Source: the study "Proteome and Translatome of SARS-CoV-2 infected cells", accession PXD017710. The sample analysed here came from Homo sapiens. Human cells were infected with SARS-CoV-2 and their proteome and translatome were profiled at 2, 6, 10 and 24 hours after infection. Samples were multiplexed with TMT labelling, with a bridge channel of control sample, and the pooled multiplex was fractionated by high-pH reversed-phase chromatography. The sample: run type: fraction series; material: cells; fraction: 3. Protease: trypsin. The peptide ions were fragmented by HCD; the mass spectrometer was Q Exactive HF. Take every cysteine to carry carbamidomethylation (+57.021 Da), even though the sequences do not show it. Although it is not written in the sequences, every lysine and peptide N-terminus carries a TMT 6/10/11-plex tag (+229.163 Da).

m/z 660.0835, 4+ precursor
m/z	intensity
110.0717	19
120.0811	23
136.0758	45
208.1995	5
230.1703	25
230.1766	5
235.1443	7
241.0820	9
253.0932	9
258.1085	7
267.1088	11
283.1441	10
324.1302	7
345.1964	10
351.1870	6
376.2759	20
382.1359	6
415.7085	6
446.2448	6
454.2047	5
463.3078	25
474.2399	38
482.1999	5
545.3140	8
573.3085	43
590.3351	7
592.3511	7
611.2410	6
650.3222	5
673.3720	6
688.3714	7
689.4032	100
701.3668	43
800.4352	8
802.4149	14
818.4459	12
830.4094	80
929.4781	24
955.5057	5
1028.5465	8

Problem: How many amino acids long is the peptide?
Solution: It has 19 residues.

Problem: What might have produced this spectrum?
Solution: DEVQEVVYFSAADHEPESK - 99%

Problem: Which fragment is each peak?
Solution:
ion	m/z
Imm-H	110.0717
Imm-F	120.0811
Imm-Y	136.0758
intact tag	230.1703
int(DH)	253.0932
int(QE)	258.1085
int(HE)	267.1088
int(ADH)	324.1302
b1	345.1964
y1	376.2759
int(DHE)	382.1359
a2	446.2448
y2	463.3078
b2	474.2399
a3	545.3140
b3	573.3085
y3	592.3511
y10^2+	650.3222
a4	673.3720
y4	689.4032
b4	701.3668
y5-H2O	800.4352
a5	802.4149
y5	818.4459
b5	830.4094
b6	929.4781
y6	955.5057
b7	1028.5465

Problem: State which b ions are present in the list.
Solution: b1, b2, b3, b4, b5, b6 and b7.